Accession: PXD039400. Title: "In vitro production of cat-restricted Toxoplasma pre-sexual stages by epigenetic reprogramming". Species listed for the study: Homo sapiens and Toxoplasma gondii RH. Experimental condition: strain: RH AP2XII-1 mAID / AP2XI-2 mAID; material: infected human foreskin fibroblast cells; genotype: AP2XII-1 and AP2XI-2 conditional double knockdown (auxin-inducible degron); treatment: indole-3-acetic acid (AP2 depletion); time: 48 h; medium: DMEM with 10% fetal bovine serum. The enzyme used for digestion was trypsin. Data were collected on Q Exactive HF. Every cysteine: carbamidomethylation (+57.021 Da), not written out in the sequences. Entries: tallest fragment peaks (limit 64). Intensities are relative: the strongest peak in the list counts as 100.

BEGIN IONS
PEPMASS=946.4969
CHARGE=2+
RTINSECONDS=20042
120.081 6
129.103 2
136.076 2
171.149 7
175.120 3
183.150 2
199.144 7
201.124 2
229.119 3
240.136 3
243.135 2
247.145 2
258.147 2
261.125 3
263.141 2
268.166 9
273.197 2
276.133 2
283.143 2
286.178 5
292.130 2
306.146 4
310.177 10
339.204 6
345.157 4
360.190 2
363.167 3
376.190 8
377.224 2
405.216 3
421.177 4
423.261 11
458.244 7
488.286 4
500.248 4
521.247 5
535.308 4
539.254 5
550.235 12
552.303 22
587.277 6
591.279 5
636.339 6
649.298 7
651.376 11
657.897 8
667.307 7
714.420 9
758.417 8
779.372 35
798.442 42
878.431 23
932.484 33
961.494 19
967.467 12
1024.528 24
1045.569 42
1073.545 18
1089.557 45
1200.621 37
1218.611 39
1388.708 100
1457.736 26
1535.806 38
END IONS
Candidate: VVSAFGLEQYFVELYK
Assignment confidence: 99%
Next best: -
Modified residues: none | Formula: C92H134N18O25 | Matched intensity: 53% | Bonds covered: 12 of 15 | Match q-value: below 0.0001 | Protein: ATP-binding cassette protein subfamily B member 1 (BN1205_074080, A0A0F7V2P0) | Stretches of unproven order: G6-L7, Y15-K16
Ion assignments: 1388.708 = y11 | 1089.557 = y8 | 798.442 = y6 | 1218.611 = y9 | 1535.806 = y12 | 552.303 = y4 | 961.494 = y7 | 423.261 = y3 | 651.376 = y5 | 310.177 = y2 | 268.166 = b3-H2O | 376.190 = int FVE | 171.149 = a2 | 199.144 = b2 | 120.081 = imm F | 339.204 = b4-H2O | 286.178 = b3 | 539.254 = int YFVE | 306.146 = int SAF | 405.216 = int VSAF | 363.167 = int SAFG | 240.136 = int VSA-H2O | 229.119 = int VE | 136.076 = imm Y | 201.124 = int VE-CO | 276.133 = int AFG | 292.130 = int QY | 258.147 = int VSA | 247.145 = int FV | 243.135 = int LE | 129.103 = y1-H2O